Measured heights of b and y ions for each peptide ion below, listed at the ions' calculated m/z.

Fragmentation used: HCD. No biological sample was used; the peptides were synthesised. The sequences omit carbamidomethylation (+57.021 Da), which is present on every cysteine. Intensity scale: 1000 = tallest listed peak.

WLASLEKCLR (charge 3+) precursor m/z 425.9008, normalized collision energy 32
<pre>
175.119(320) <y1>
224.620(30) <y3^2>
288.203(180) <y2>
288.668(130) <y4^2>
300.171(50) <b2>
353.189(110) <y5^2>
409.731(340) <y6^2>
448.234(870) <y3>
453.247(1000) <y7^2>
458.240(60) <b4>
488.766(970) <y8^2>
545.308(640) <y9^2>
576.329(970) <y4>
705.371(1000) <y5>
818.455(310) <y6>
905.487(500) <y7>
976.524(140) <y8>
</pre>

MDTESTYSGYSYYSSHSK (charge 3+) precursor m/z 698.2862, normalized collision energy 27
<pre>
147.113(40) <y1>
234.145(140) <y2>
247.075(830) <b2>
348.122(230) <b3>
371.204(50) <y3>
436.201(120) <y7^2>
458.236(170) <y4>
477.165(60) <b4>
479.717(160) <y8^2>
545.268(460) <y5>
561.249(100) <y9^2>
589.759(120) <y10^2>
633.275(300) <y11^2>
708.331(580) <y6>
714.807(470) <y12^2>
765.331(370) <y13^2>
808.847(1000) <y14^2>
871.394(470) <y7>
873.368(340) <y15^2>
923.892(860) <y16^2>
958.427(860) <y8>
981.405(650) <y17^2>
1121.490(170) <y9>
1178.511(450) <y10>
1265.543(500) <y11>
1428.607(160) <y12>
</pre>

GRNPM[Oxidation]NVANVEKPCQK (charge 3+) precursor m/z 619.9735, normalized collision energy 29
<pre>
147.113(300) <y1>
328.173(200) <b3>
343.656(300) <b6^2>
393.190(400) <b7^2>
428.708(200) <b8^2>
444.734(100) <y7^2>
485.730(100) <b9^2>
501.755(200) <y8^2>
532.255(1000) <y4>
535.264(300) <b10^2>
537.274(200) <y9^2>
572.261(300) <b5>
660.350(200) <y5>
686.304(400) <b6>
785.372(300) <b7>
789.392(700) <y6>
822.895(100) <y14^2>
856.409(600) <b8>
888.461(300) <y7>
970.452(300) <b9>
1002.504(600) <y8>
1073.541(500) <y9>
</pre>

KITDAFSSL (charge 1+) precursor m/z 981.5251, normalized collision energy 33
<pre>
219.134(220) <y2>
242.186(260) <b2>
343.234(560) <b3>
453.234(110) <y4>
458.261(980) <b4>
529.298(730) <b5>
676.366(1000) <b6>
763.398(500) <b7>
850.430(330) <b8>
</pre>

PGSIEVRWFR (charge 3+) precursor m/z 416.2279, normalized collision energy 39
<pre>
155.081(160) <b2>
175.119(1000) <y1>
242.114(100) <b3>
322.187(160) <y2>
382.222(480) <y5^2>
446.743(70) <y6^2>
503.285(60) <y7^2>
508.267(250) <y3>
546.801(180) <y8^2>
575.312(820) <y9^2>
</pre>

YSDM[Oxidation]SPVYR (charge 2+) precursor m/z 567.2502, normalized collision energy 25
<pre>
175.119(180) <y1>
251.103(460) <b2>
338.182(200) <y2>
366.130(190) <b3>
384.689(80) <y6^2>
437.251(40) <y3>
442.203(310) <y7^2>
485.719(350) <y8^2>
513.165(140) <b4>
534.303(830) <y4>
600.197(90) <b5>
621.336(750) <y5>
768.371(370) <y6>
796.318(20) <b7>
883.398(1000) <y7>
959.382(20) <b8>
970.430(790) <y8>
</pre>

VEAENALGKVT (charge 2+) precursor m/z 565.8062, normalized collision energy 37
<pre>
120.066(283) <y1>
219.134(130) <y2>
229.118(1000) <b2>
300.155(261) <b3>
347.229(130) <y3>
404.250(337) <y4>
429.198(33) <b4>
456.743(33) <b9^2>
517.334(174) <y5>
588.372(109) <y6>
614.278(76) <b6>
702.414(141) <y7>
727.362(33) <b7>
831.457(98) <y8>
902.494(283) <y9>
912.479(109) <b9>
1011.547(43) <b10>
1031.537(98) <y10>
</pre>

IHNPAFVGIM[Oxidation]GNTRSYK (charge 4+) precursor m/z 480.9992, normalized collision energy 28
<pre>
147.113(100) <y1>
231.627(20) <b4^2>
251.150(170) <b2>
267.145(40) <b5^2>
340.679(30) <b6^2>
362.518(20) <y9^3>
365.193(280) <b3>
397.208(20) <y3>
413.214(60) <y7^2>
414.548(50) <y11^3>
462.246(90) <b4>
475.266(40) <b9^2>
486.732(360) <y8^2>
533.283(390) <b5>
543.274(110) <y9^2>
571.785(1000) <y10^2>
621.319(340) <y11^2>
654.357(40) <y5>
680.352(400) <b6>
694.853(230) <y12^2>
768.400(30) <y6>
825.421(170) <y7>
836.441(30) <b8>
972.457(80) <y8>
1142.562(30) <y10>
</pre>

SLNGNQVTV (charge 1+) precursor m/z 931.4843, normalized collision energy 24
<pre>
219.134(30) <y2>
315.166(40) <b3>
446.261(70) <y4>
486.231(110) <b5>
614.289(430) <b6>
617.325(40) <y6>
713.358(1000) <b7>
731.368(120) <y7>
814.405(320) <b8>
</pre>